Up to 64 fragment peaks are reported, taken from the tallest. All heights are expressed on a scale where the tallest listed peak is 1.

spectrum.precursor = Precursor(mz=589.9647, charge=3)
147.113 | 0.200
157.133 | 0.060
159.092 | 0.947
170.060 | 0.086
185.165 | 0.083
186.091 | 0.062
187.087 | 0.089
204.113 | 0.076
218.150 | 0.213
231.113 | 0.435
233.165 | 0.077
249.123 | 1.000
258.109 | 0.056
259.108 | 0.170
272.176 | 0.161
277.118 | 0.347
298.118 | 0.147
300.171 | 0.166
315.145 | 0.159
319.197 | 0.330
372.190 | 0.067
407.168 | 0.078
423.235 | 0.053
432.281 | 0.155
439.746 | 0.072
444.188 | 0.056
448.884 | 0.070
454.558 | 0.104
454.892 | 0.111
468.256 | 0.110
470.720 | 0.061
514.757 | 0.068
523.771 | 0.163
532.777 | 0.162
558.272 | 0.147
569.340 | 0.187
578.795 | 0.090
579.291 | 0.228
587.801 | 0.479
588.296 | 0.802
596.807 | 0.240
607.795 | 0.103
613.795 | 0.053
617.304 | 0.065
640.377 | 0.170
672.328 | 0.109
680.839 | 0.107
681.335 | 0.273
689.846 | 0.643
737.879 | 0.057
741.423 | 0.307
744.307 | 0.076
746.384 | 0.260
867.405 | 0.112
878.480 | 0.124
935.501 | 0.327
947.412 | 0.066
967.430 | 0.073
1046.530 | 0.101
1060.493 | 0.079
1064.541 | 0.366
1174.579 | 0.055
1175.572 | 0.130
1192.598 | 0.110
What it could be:
1. EFLWQEGHTAHLTAK (prob. 0.99)
Modified residues: none; Precursor error: -1.0 ppm; Share of listed intensity explained: 78%; Bonds covered: 13 of 14; Protein match: Putative proline--tRNA ligase YHR020W (YHR020W, P38708); Location: 337-351; Protein's organism: Saccharomyces cerevisiae
Fragment matches:
147.113 | 0.200 <y1>
157.133 | 0.060 <?>
159.092 | 0.947 <immonium W>
170.060 | 0.086 <?>
185.165 | 0.083 <?>
186.091 | 0.062 <?>
187.087 | 0.089 <?>
204.113 | 0.076 <?>
218.150 | 0.213 <y2>
231.113 | 0.435 <?>
233.165 | 0.077 <?>
249.123 | 1.000 <a2>
258.109 | 0.056 <int. QE>
259.108 | 0.170 <b2-H2O>
272.176 | 0.161 <int. LW-CO>
277.118 | 0.347 <b2>
298.118 | 0.147 <?>
300.171 | 0.166 <int. LW>
315.145 | 0.159 <int. WQ>
319.197 | 0.330 <y3>
372.190 | 0.067 <b3-H2O>
407.168 | 0.078 <?>
423.235 | 0.053 <int. TAHL>
432.281 | 0.155 <y4>
439.746 | 0.072 <y8++>
444.188 | 0.056 <int. WQE>
448.884 | 0.070 <?>
454.558 | 0.104 <?>
454.892 | 0.111 <?>
468.256 | 0.110 <y9++>
470.720 | 0.061 <?>
514.757 | 0.068 <?>
523.771 | 0.163 <y10-H2O++>
532.777 | 0.162 <y10++>
558.272 | 0.147 <b4-H2O>
569.340 | 0.187 <y5>
578.795 | 0.090 <?>
579.291 | 0.228 <?>
587.801 | 0.479 <y11-H2O++>
588.296 | 0.802 <y11-NH3++>
596.807 | 0.240 <y11++>
607.795 | 0.103 <?>
613.795 | 0.053 <?>
617.304 | 0.065 <?>
640.377 | 0.170 <y6>
672.328 | 0.109 <?>
680.839 | 0.107 <y12-H2O++>
681.335 | 0.273 <y12-NH3++>
689.846 | 0.643 <y12++>
737.879 | 0.057 <y13-NH3++>
741.423 | 0.307 <y7>
744.307 | 0.076 <?>
746.384 | 0.260 <y13++>
867.405 | 0.112 <?>
878.480 | 0.124 <y8>
935.501 | 0.327 <y9>
947.412 | 0.066 <?>
967.430 | 0.073 <?>
1046.530 | 0.101 <y10-H2O>
1060.493 | 0.079 <?>
1064.541 | 0.366 <y10>
1174.579 | 0.055 <?>
1175.572 | 0.130 <y11-NH3>
1192.598 | 0.110 <y11>

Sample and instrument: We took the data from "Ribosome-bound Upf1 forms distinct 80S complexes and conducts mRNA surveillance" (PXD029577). Taxon: Saccharomyces cerevisiae. The sample: method: Orbitrap Fusion Lumos, C-terminal FLAG tag dataset. Protease used: trypsin.